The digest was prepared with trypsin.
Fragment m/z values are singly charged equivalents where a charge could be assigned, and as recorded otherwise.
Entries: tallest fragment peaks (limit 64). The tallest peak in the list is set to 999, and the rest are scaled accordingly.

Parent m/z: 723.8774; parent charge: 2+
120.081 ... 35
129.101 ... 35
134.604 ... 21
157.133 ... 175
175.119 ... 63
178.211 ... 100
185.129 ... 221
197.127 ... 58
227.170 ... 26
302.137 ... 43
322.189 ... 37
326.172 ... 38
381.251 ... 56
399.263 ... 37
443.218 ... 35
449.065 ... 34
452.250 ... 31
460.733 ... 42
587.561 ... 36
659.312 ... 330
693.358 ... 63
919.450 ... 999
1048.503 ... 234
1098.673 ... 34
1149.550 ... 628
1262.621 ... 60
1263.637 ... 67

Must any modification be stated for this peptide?
No.

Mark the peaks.
175.119 y1 +R, 322.189 y2 +F, 693.358 y5 +ELE, 919.450 y7 +PE, 1048.503 y8 +E, 1149.550 y9 +T, 1262.621 y10 +I, 185.129 b2 +AI, 399.263 b4 +IT, 381.251 b4-H2O, 157.133 a2, 120.081 immonium F

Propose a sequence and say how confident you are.
AIITEPEELEFR
Probability: 0.99

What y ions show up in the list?
y1, y2, y5, y7, y8, y9 and y10.

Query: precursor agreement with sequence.
The deviation from the calculated m/z of 723.8774 is 0.0 ppm.

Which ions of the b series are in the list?
b2 and b4.